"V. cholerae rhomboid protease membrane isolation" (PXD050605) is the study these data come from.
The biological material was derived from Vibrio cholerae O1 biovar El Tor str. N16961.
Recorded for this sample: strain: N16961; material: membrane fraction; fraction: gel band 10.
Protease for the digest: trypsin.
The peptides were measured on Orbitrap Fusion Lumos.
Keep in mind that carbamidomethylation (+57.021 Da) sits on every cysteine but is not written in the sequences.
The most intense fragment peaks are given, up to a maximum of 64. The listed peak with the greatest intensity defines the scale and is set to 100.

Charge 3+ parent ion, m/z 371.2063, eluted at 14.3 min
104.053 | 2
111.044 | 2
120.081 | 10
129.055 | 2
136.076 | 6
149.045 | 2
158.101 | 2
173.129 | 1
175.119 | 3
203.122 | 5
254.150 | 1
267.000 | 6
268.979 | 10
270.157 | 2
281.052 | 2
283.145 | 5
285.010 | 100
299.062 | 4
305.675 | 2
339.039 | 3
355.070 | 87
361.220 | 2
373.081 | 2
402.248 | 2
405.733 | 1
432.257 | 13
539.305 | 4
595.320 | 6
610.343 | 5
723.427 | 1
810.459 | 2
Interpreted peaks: a2 = 203.122; y5 = 610.343; y4 = 539.305; y1 = 175.119; Imm-M = 104.053; y4 2+ = 270.157; y3 = 402.248; y5 2+ = 305.675; y7 = 810.459; y7 2+ = 405.733; y6 = 723.427
Hits:
- MVASLAHQVR (90%)
Modified residues: none
Elemental formula: C47H82N16O13S
Theoretical neutral mass: 1110.5968 Da
Error: +0.2 ppm
Intensity explained: 10%
Bonds covered: 6 of 9
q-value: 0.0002
Precursor neutral mass: 1110.597 Da